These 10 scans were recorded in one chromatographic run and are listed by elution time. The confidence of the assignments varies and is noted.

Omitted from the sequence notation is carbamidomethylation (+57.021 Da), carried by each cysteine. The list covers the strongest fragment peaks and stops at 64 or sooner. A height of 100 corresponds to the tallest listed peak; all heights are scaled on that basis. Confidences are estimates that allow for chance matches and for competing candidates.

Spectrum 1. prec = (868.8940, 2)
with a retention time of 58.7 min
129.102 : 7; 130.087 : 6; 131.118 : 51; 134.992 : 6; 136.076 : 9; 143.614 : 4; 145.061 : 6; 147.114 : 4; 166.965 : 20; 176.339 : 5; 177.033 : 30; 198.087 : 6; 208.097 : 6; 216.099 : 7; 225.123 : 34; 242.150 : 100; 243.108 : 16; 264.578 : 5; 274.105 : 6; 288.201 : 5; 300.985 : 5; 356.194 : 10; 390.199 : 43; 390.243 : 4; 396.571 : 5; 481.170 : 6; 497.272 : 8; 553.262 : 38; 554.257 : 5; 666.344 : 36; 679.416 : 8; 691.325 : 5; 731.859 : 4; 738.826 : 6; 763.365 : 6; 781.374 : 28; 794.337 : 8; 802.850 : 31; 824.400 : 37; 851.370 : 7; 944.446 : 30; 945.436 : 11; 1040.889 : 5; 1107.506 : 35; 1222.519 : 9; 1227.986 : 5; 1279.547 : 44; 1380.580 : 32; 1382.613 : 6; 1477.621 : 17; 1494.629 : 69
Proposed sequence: IQNTGDYYDLYGGEK isolated at M+1
How sure: 90%
Next best: none close
Modifications: none; Chemical formula: C77H110N18O28; Protein: Tyrosine-protein phosphatase non-receptor type 11 (PTPN11, Q06124); Order taken from the database: I1-Q2, G12-E14
Peaks accounted for:
mz,ion
129.102,y1-H2O
130.087,y1-NH3
136.076,immonium Y
147.114,y1
198.087,internal-NT-H2O
216.099,internal-NT
225.123,b2-NH3
242.150,b2
243.108,internal-QN
274.105,internal-TGD
356.194,b3
390.199,y4
553.262,y5
554.257,y9(2+)
666.344,y6
738.826,y13-H2O(2+)
763.365,y7-H2O
781.374,y7
802.850,y14-H2O(2+)
944.446,y8
1107.506,y9
1222.519,y10
1279.547,y11
1380.580,y12
1477.621,y13-NH3
1494.629,y13

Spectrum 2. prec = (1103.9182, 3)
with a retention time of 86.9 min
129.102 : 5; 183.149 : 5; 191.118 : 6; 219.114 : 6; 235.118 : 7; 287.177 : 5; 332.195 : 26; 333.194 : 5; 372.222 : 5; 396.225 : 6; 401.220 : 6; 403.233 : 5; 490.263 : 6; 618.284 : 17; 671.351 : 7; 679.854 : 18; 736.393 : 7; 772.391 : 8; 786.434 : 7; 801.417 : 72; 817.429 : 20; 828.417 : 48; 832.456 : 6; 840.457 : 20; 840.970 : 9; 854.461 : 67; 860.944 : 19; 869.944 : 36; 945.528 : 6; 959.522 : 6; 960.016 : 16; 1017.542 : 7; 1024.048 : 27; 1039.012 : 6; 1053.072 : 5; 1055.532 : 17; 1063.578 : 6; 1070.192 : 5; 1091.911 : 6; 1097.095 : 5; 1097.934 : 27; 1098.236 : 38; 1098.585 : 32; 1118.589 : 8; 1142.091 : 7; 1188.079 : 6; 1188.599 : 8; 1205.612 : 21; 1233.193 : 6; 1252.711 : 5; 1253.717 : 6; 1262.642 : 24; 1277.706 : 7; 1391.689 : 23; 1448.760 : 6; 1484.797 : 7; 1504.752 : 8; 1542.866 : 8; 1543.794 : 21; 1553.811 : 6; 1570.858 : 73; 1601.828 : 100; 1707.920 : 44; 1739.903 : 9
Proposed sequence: LNSVQSSERPLFLVHPIEGSTTVFHSLASR isolated at M+1
How sure: 90%
Next best: none close
Modifications: none; Chemical formula: C147H234N42O45; Protein: Fatty acid synthase (FASN, P49327); Order taken from the database: L1-F12, T22-V23, F24-R30
Peaks accounted for:
mz,ion
235.118,internal-HP
396.225,b4-H2O
671.351,b12-NH3(2+)
679.854,b12(2+)
736.393,b13(2+)
801.417,y15(2+)
817.429,y7
854.461,b15(2+)
860.944,y16-H2O(2+)
869.944,y16(2+)
959.522,b17(2+)
960.016,b17(2+) 13C
1017.542,y9
1024.048,b18(2+)
1097.095,y20-H2O(2+)
1118.589,y10
1188.599,y11-NH3
1205.612,y11
1262.642,y12
1391.689,y13
1504.752,y14
1542.866,a14
1553.811,b14-NH3
1570.858,b14
1601.828,y15
1707.920,b15

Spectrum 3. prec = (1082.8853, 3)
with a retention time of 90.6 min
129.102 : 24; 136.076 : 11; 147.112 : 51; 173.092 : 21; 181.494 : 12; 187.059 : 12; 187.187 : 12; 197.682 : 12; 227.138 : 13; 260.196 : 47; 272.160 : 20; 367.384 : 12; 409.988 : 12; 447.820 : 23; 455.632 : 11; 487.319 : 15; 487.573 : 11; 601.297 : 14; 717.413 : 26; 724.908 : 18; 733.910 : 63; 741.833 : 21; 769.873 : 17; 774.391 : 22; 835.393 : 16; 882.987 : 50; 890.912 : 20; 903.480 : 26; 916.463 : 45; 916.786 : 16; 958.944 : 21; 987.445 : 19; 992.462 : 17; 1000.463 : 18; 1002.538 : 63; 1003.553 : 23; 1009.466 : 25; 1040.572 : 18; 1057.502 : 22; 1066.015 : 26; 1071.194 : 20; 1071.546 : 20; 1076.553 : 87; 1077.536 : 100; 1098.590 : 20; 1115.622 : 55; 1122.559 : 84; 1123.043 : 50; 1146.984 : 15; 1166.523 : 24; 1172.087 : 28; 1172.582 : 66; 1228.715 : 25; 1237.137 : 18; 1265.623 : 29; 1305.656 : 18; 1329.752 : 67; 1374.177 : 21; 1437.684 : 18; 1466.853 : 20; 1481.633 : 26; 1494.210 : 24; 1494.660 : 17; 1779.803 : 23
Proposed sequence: TAVIDHHNYDISDLGQHTLIVADTENLLK isolated at M+1
How sure: 90%
Next best: none close
Modifications: none; Chemical formula: C142H225N39O48; Protein: Dolichyl-diphosphooligosaccharide--protein glycosyltransferase 48 kDa subunit (DDOST, P39656); Order taken from the database: T1-A2, I4-H7, N8-D10, I11-D13, L14-Q16, A22-D23, T24-E25, N26-L27
Peaks accounted for:
mz,ion
129.102,y1-H2O
136.076,immonium Y
147.112,y1
173.092,b2
260.196,y2
272.160,b3
487.319,y4
717.413,y6
724.908,y13-H2O(2+)
733.910,y13(2+)
774.391,b7
882.987,y16(2+)
903.480,y8
958.944,b17(2+)
1000.463,b18-H2O(2+)
1002.538,y9
1009.466,b18(2+)
1040.572,y19(2+)
1057.502,b19-NH3(2+)
1066.015,b19(2+)
1076.553,parent-H2O(3+)
1098.590,y10-NH3
1115.622,y10
1122.559,b20(2+)
1166.523,b10
1172.087,b21(2+)
1172.582,b21(2+) 13C
1228.715,y11
1329.752,y12
1779.803,b16

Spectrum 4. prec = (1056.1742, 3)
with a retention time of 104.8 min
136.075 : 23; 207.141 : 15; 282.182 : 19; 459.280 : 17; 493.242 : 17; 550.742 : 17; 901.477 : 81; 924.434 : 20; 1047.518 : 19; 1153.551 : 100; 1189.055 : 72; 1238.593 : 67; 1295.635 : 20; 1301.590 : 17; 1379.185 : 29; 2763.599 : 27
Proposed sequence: YMNPAIVAPDGFDIIDMTAGGQINSDQRR isolated at M+1
How sure: 60%
Next best: another sequence or form 40%
Peaks accounted for:
mz,ion
136.075,immonium Y
282.182,internal-PAI
459.280,y3
1047.518,y19(2+)
1153.551,y21(2+)
1189.055,y22(2+)
1238.593,y23(2+)
1379.185,y26(2+)

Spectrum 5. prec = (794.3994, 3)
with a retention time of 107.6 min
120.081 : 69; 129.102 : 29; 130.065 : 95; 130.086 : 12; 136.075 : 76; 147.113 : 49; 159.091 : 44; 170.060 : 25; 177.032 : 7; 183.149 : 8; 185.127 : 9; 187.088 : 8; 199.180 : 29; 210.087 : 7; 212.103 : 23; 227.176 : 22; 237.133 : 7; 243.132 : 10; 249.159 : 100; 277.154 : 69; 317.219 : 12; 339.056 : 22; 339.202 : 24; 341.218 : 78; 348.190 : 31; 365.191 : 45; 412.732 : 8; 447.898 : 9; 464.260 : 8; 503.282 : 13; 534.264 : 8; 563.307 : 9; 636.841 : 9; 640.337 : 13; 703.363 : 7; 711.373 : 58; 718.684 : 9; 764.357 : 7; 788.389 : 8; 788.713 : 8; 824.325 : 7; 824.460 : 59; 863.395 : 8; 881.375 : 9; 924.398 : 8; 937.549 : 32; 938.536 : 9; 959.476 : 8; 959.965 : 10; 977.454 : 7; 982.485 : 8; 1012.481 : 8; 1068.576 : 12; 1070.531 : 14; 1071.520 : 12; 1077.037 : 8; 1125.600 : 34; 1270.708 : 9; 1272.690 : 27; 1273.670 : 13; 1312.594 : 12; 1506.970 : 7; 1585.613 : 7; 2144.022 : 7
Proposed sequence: LNHVGDWGTQFGMLIAHLQDK isolated at M+1
How sure: 90%
Next best: none close
Modifications: none; Chemical formula: C107H162N30O30S; Protein: Arginine--tRNA ligase, cytoplasmic (RARS1, P54136); Order taken from the database: L1-N2, G5-Q10, L18-D20
Peaks accounted for:
mz,ion
120.081,immonium F
129.102,y1-H2O
130.086,y1-NH3
147.113,y1
159.091,immonium W
187.088,y3-NH3(2+)
365.191,b3
412.732,y7(2+)
464.260,b4
503.282,y4
563.307,y10(2+)
636.841,y11(2+)
640.337,y5
711.373,y6
788.389,parent-NH3(3+)
824.460,y7
937.549,y8
1068.576,y9
1077.037,y19(2+)
1125.600,y10
1272.690,y11
1312.594,b12

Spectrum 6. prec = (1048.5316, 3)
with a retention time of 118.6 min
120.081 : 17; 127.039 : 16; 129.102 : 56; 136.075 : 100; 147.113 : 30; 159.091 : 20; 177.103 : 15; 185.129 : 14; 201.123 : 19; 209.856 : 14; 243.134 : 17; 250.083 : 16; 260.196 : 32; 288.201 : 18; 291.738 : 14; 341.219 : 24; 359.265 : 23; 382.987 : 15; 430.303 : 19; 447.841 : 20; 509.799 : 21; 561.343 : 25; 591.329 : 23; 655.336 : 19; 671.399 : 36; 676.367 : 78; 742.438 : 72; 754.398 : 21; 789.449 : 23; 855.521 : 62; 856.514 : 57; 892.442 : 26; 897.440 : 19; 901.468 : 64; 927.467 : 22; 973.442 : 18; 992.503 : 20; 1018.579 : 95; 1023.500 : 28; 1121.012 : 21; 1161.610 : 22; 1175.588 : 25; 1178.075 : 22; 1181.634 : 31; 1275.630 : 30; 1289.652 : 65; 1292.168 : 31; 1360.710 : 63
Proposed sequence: LAHHLVALYYQSEEQAEEELLDMAVLK isolated at M+1
How sure: 90%
Next best: none close
Modifications: none; Chemical formula: C141H220N34O45S; Protein: DNA replication licensing factor MCM4 (MCM4, P33991); Order taken from the database: L1-A2, H3-V6, Q11-Q15
Peaks accounted for:
mz,ion
129.102,y1-H2O
136.075,immonium Y
147.113,y1
185.129,b2
243.134,internal-EL
260.196,y2
359.265,y3
430.303,y4
509.799,b9(2+)
561.343,y5
591.329,b10(2+)
671.399,b6
676.367,y6
742.438,b7
754.398,b13-H2O(2+)
789.449,y7
855.521,b8
927.467,b16(2+)
1018.579,b9
1121.012,b19(2+)
1181.634,b10
1289.652,y11
1360.710,y12

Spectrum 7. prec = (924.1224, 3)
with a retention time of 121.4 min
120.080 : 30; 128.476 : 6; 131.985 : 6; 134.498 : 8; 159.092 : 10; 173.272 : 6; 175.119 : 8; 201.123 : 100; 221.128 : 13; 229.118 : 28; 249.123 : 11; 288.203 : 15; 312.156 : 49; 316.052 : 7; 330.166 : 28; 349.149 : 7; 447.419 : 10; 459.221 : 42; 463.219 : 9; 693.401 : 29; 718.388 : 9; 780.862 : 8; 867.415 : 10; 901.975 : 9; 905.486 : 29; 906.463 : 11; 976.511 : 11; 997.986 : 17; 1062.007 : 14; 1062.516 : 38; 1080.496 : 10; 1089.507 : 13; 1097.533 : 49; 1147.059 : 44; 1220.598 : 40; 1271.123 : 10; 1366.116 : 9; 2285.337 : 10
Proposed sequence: DITFVAEFLTEHFNEAPDLYNRK isolated at M+1
How sure: 90%
Next best: none close
Modifications: none; Chemical formula: C127H185N31O39; Protein: Anaphase-promoting complex subunit 4 (ANAPC4, Q9UJX5); Order taken from the database: D1-I2, E7-L9, T10-E15, P17-D18, L19-K23
Peaks accounted for:
mz,ion
120.080,immonium F
201.123,a2
221.128,internal-TF-CO
229.118,b2
249.123,internal-TF
312.156,b3-H2O
330.166,b3
459.221,b4-H2O
693.401,y5
867.415,y14(2+)
905.486,y7
976.511,y8
1062.007,y17(2+)
1062.516,y17(2+) 13C
1097.533,y18(2+)
1147.059,y19(2+)
1220.598,y20(2+)
1271.123,y21(2+)

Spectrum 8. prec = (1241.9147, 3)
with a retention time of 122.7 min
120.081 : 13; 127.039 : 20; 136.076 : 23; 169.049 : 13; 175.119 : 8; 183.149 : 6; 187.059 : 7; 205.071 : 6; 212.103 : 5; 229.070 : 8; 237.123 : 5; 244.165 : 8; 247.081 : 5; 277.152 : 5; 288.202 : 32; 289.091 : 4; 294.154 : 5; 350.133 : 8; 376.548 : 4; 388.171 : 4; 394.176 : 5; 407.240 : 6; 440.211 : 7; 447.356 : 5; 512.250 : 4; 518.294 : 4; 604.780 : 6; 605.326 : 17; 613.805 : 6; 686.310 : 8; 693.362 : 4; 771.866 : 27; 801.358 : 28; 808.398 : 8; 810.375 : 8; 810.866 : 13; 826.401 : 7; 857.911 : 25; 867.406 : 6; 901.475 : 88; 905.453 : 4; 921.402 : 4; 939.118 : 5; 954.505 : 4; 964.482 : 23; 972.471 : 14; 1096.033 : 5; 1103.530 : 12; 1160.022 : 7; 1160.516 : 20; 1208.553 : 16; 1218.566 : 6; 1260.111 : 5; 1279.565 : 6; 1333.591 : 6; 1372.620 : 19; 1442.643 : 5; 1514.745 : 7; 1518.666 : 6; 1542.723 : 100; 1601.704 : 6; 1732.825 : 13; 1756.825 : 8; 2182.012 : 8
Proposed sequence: HGVITGQDGVEDYFTLYADVPLNDMFGYSTELR isolated at M+1
How sure: 90%
Next best: none close
Modifications: none; Chemical formula: C167H244N40O55S; Protein: Elongation factor G, mitochondrial (GFM1, Q96RP9); Order taken from the database: H1-V3, T5-Q7, G9-V10, E11-D12, Y17-A18, D19-V20, P21-N23, F26-Y28, T30-E31
Peaks accounted for:
mz,ion
120.081,immonium F
136.076,immonium Y
175.119,y1
277.152,internal-LY
288.202,y2
294.154,b3
350.133,internal-YAD
407.240,b4
440.211,internal-PLND
518.294,y4
604.780,b12(2+)
605.326,y5
686.310,b13(2+)
693.362,b7
771.866,y13(2+)
801.358,b15-H2O(2+)
808.398,b8
810.375,b15(2+)
857.911,b16-H2O(2+)
964.482,b10
972.471,y8
1103.530,y9
1208.553,b12
1218.566,y10
1518.666,b14
1542.723,y13
1601.704,b15-H2O
1732.825,b16
1756.825,y15

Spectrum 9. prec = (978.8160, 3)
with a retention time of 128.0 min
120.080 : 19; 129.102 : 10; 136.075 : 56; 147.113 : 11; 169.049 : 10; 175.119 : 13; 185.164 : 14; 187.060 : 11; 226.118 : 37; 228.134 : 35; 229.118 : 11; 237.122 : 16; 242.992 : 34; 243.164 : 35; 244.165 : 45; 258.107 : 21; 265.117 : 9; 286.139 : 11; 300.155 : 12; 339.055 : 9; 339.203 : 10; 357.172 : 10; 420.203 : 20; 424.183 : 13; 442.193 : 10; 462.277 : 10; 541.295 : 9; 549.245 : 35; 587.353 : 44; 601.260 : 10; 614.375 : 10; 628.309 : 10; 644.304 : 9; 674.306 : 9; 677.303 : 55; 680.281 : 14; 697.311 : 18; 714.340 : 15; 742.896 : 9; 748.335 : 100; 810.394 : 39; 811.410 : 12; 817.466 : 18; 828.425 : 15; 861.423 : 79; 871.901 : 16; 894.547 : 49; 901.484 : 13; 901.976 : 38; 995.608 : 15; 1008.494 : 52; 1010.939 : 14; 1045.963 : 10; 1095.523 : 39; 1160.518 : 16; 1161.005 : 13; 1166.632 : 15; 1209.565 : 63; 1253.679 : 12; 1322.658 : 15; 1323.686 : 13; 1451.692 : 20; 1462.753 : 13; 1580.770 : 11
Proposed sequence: LNSGDNLIVEEAVQELNSFLAQENMR isolated at M+1
How sure: 90%
Next best: none close
Modifications: none; Chemical formula: C124H201N35O45S; Protein: E3 ubiquitin-protein ligase BRE1A (RNF20, Q5VTR2); Order taken from the database: L1-N2, S3-N6, I8-Q14, N24-M25
Peaks accounted for:
mz,ion
120.080,immonium F
175.119,y1
228.134,b2
229.118,internal-VE
258.107,internal-QE
300.155,internal-EAV
420.203,y3
549.245,y4
601.260,b6
677.303,y5
697.311,b7-NH3
714.340,b7
748.335,y6
810.394,b8-NH3
861.423,y7
1008.494,y8
1095.523,y9
1209.565,y10
1322.658,y11
1451.692,y12

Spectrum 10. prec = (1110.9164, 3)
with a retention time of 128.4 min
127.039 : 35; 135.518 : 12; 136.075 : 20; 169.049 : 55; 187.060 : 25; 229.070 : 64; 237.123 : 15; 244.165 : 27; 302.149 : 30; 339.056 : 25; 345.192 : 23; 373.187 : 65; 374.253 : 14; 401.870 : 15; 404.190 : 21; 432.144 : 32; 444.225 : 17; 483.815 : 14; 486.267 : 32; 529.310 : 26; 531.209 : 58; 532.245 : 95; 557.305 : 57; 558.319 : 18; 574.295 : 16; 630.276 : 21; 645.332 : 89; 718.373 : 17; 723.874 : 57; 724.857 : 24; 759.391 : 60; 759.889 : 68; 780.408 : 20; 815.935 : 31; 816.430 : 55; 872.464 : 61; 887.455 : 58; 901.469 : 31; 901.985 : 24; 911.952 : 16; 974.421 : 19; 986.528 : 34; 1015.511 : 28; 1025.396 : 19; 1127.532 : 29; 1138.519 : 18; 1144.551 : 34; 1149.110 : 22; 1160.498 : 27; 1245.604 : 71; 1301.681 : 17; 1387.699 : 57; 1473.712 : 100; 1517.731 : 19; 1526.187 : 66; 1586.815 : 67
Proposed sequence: APGFALPELEHNLQLLIDLTEQEIIQNDR isolated at M+1
How sure: 90%
Next best: none close
Modifications: none; Chemical formula: C148H237N39O48; Protein: Tuftelin-interacting protein 11 (TFIP11, Q9UBB9); Order taken from the database: A1-F4, P7-Q14, E23-I24, N27-R29
Peaks accounted for:
mz,ion
302.149,internal-PGF
345.192,a4
373.187,b4
404.190,y3
444.225,b5
486.267,internal-PGFAL
529.310,a6
532.245,y4
557.305,b6
645.332,y5
759.391,b14(2+)
759.889,b14(2+) 13C
815.935,b15(2+)
816.430,b15(2+) 13C
872.464,b16(2+)
887.455,y7
986.528,b18(2+)
1015.511,y8
1127.532,y9-NH3
1144.551,y9
1149.110,b21-H2O(2+)
1245.604,y10
1473.712,y12
1586.815,y13

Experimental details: Sampled organism(s): Homo sapiens. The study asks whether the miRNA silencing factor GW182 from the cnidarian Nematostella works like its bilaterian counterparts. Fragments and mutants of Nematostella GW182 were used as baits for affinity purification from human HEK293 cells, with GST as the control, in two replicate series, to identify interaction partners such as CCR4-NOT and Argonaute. Proteins were proteolysed with trypsin. Peptide fragmentation: HCD.